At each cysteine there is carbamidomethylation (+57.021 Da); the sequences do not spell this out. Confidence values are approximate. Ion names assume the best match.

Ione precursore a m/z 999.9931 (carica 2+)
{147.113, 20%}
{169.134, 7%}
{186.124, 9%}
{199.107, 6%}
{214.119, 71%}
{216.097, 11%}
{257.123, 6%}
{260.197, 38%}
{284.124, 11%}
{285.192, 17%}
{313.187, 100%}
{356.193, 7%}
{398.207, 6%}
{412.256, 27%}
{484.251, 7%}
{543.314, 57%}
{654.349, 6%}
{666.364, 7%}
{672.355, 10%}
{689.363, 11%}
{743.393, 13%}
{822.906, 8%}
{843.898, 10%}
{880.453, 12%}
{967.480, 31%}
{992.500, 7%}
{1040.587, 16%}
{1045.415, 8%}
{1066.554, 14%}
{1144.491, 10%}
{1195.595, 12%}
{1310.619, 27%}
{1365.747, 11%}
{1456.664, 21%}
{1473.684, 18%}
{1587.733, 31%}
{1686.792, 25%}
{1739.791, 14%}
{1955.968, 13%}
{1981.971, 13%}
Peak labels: 147.113 is y1; 186.124 is a2; 214.119 is b2; 260.197 is y2; 284.124 is internal PAD; 285.192 is a3; 313.187 is b3; 412.256 is b4; 484.251 is y9^2; 543.314 is y5; 654.349 is y6-18; 672.355 is y6; 689.363 is b6; 743.393 is y7; 843.898 is y15^2; 880.453 is y8; 967.480 is y9; 1066.554 is y10; 1195.595 is y11; 1310.619 is y12; 1456.664 is b13; 1473.684 is y13; 1587.733 is y14; 1686.792 is y15; 1739.791 is b16
Peptide call: (carb)-GLVVNYDEVSHAEPADIK, probability 90%
Formula: C87H135N23O31
Error: +1.1 ppm
Share of listed intensity explained: 82%
Cleavages seen: 14 of 17
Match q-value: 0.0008
Protein match: UTP--glucose-1-phosphate uridylyltransferase (NEMVEDRAFT_v1g178554, A7RIW3)
Observed mass: 1997.972 Da
Residues the ladder does not order: G1-L2, P14-D16

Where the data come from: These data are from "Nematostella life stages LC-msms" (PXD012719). The sample under study is from Nematostella vectensis. Proteolytic enzyme: trypsin. Mass spectrometer: Q Exactive. Multiply charged fragments may be listed at their singly charged m/z, since the data were charge-deconvoluted.